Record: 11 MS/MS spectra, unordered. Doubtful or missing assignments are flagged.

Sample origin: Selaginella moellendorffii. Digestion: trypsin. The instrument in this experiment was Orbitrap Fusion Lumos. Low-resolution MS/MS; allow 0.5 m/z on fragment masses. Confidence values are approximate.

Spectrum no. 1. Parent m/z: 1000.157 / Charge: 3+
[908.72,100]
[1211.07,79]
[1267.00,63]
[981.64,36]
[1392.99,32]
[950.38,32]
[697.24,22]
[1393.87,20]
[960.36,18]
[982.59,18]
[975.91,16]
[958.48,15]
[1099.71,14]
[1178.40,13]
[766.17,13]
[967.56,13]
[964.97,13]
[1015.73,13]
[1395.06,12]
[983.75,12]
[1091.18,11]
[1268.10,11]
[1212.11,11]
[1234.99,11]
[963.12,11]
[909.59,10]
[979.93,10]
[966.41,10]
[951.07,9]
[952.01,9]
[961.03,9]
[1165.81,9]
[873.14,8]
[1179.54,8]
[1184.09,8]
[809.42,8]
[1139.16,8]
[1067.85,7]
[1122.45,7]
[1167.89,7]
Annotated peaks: -
Rank 1: no reliable match
Precursor neutral mass: 2997.449 Da

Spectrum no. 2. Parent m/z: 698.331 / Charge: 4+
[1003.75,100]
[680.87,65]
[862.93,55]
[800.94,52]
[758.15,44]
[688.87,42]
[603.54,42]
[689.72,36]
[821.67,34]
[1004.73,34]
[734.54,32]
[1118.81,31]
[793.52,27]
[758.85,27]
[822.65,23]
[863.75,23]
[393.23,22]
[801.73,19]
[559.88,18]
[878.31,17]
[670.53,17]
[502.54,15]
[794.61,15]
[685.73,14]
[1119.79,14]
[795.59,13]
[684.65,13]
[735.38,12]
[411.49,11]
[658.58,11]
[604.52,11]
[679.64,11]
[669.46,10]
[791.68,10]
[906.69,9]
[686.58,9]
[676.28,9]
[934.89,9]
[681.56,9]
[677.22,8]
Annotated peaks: -
Rank 1: unknown
Precursor neutral mass: 2789.295 Da

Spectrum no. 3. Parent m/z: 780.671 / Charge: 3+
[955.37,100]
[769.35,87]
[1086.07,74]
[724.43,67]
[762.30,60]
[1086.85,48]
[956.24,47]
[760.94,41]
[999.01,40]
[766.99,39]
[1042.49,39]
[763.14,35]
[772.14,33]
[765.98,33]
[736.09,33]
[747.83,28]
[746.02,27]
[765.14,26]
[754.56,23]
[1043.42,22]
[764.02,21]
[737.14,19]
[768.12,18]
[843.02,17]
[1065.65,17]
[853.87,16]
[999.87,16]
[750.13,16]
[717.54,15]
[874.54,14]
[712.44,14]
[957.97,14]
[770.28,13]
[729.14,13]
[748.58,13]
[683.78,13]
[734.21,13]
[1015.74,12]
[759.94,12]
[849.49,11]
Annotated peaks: -
Rank 1: not identified
Precursor neutral mass: 2338.991 Da

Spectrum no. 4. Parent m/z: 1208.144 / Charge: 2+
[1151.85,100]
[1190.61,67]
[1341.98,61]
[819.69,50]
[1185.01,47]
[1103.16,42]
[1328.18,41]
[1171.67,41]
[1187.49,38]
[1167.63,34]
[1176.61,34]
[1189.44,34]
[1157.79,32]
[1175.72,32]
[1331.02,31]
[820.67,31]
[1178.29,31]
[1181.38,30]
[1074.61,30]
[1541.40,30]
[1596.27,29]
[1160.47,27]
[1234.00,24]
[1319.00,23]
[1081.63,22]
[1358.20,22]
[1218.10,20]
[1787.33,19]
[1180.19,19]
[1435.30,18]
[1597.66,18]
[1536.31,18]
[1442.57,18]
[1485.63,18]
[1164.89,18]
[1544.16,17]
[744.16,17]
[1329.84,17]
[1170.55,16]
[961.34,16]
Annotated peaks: -
Rank 1: none found
Precursor neutral mass: 2414.273 Da

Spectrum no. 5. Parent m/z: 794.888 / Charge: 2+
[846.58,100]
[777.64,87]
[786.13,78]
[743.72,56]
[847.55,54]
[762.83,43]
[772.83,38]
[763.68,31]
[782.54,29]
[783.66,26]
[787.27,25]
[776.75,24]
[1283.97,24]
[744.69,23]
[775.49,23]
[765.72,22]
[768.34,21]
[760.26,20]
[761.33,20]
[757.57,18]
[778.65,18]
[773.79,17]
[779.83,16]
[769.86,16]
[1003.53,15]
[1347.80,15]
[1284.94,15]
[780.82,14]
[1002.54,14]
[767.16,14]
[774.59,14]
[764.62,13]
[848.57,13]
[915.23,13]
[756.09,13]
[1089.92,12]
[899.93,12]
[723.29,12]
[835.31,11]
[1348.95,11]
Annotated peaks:
743.72: b7+
744.69: b7+ M+1
786.13: parent-H2O++
846.58: y7+
847.55: y7+ M+1
1002.54: y9+
1089.92: y10+
1283.97: b12+
1284.94: b12+ M+1
1347.80: y12+
1348.95: y12+ M+1
Rank 1: LKEESGVPQEADMR
P(correct): 50%
Lower-ranked matches: another sequence or form 50%
Precursor neutral mass: 1587.761 Da

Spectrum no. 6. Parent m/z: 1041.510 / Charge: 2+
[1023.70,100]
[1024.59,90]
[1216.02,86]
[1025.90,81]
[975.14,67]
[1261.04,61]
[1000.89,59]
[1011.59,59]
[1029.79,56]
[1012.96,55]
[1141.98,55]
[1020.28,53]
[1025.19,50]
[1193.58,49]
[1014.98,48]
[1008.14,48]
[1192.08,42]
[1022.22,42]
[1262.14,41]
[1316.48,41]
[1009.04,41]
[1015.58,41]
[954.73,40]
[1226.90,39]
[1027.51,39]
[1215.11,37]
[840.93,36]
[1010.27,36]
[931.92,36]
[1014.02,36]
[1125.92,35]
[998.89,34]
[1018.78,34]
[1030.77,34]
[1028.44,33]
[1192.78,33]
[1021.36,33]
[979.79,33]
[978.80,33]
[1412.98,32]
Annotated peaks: -
Rank 1: EGVGTLGELTFTDNSSWIR
P(correct): 60%
Lower-ranked matches: another sequence or form 40%
Precursor neutral mass: 2081.005 Da

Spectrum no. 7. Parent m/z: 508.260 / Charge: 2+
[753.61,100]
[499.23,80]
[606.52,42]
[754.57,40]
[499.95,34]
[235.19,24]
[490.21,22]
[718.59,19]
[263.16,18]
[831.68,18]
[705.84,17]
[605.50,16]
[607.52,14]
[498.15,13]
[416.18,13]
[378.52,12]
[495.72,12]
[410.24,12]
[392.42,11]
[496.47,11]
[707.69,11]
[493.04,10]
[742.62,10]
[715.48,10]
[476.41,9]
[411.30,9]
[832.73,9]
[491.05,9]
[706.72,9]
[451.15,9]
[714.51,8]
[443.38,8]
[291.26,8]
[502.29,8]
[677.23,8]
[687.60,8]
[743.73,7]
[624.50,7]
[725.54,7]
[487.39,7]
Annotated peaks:
235.19: a2+
263.16: b2+
291.26: y3+
392.42: y4+
410.24: b3+
451.15: y8++
487.39: y5-H2O+
499.23: parent-H2O++
606.52: y6+
607.52: y6+ M+1
624.50: b5+
725.54: b6+
753.61: y7+
754.57: y7+ M+1
Rank 1: DFFTLTSGK
P(correct): 65%
Lower-ranked matches: another sequence or form 35%
Precursor neutral mass: 1014.505 Da

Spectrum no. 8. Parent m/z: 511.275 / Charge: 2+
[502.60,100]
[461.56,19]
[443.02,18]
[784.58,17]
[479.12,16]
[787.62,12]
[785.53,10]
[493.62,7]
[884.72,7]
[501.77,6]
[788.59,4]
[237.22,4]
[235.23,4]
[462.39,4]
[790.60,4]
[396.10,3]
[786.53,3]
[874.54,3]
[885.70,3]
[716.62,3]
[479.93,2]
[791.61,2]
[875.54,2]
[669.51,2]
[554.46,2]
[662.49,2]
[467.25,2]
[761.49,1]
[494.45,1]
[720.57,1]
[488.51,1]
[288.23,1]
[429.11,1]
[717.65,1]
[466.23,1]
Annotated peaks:
235.23: b2+
443.02: y8++
502.60: parent-H2O++
787.62: y7+
788.59: y7+ M+1
884.72: y8+
885.70: y8+ M+1
Rank 1: HPAELEGLR
P(correct): 40%
Lower-ranked matches: another sequence or form 60%
Precursor neutral mass: 1020.535 Da

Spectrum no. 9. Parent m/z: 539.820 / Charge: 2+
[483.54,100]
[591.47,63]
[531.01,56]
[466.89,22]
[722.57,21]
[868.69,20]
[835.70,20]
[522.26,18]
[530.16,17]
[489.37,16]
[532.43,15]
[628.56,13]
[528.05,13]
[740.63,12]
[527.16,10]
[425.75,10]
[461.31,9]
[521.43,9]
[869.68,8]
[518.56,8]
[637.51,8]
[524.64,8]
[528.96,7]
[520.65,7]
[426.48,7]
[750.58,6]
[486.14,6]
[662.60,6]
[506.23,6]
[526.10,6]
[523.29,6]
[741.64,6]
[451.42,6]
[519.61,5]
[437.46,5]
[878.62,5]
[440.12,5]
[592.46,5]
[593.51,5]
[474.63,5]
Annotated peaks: -
Rank 1: unknown
Precursor neutral mass: 1077.625 Da

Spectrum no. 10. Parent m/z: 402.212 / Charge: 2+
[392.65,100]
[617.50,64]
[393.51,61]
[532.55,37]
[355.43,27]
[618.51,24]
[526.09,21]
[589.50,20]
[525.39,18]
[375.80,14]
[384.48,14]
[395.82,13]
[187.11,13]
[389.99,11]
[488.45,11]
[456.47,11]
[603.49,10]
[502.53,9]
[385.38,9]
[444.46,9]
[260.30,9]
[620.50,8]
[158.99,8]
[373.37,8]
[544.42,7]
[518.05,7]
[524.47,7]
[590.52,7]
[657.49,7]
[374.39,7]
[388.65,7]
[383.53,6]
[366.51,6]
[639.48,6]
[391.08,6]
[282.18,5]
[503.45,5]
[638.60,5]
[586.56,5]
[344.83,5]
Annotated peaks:
187.11: b2+
260.30: y2+
344.83: y6++
355.43: y3-H2O+
373.37: y3+
488.45: y4+
544.42: b5+
617.50: y5+
618.51: y5+ M+1
639.48: b6-H2O+
657.49: b6+
Rank 1: DAEDLIK
P(correct): 95%
Lower-ranked matches: n/a
Formula: C34H58N8O14; Calculated mass: 802.4072 Da; Intensity explained: 29%; Cleavages seen: 6 of 6; Precursor neutral mass: 802.409 Da

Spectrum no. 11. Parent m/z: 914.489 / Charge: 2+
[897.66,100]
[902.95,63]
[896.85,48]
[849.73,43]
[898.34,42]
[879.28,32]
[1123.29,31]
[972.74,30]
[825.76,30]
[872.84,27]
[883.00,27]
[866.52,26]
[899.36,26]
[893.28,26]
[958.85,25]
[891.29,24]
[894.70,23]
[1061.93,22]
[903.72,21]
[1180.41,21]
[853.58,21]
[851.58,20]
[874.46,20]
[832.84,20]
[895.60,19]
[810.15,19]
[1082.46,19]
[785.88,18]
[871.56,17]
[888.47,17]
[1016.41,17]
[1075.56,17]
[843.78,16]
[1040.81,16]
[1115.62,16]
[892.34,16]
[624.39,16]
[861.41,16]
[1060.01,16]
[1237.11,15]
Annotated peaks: -
Rank 1: no confident match
Precursor neutral mass: 1826.963 Da